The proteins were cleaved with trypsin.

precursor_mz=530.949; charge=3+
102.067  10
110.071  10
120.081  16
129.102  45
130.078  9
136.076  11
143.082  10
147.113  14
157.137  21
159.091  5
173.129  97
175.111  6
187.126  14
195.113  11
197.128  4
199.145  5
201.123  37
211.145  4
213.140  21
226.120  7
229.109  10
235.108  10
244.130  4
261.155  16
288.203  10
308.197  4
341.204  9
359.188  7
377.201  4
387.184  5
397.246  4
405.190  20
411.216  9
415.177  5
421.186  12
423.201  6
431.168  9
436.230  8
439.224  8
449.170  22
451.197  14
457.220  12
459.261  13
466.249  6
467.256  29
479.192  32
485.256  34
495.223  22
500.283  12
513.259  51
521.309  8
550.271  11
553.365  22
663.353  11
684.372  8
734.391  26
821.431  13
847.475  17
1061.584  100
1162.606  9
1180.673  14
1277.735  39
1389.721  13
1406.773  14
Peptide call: SIDLNNLHYFINK
Assignment confidence: 95%
Not ruled out: nothing close
Modified residues: none | Calculated monoisotopic mass: 1589.8202 Da | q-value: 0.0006 | Measured neutral mass: 1589.825 Da
Matched peaks:
a2: 173.129
y1-H2O: 129.102
b2: 201.123
imm. F: 120.081
y2: 261.155
y1: 147.113
y6: 821.431
imm. Y: 136.076
imm. H: 110.071
y6^2: 411.216
y9: 1162.606
y4: 521.309
y5: 684.372
y2-NH3: 244.130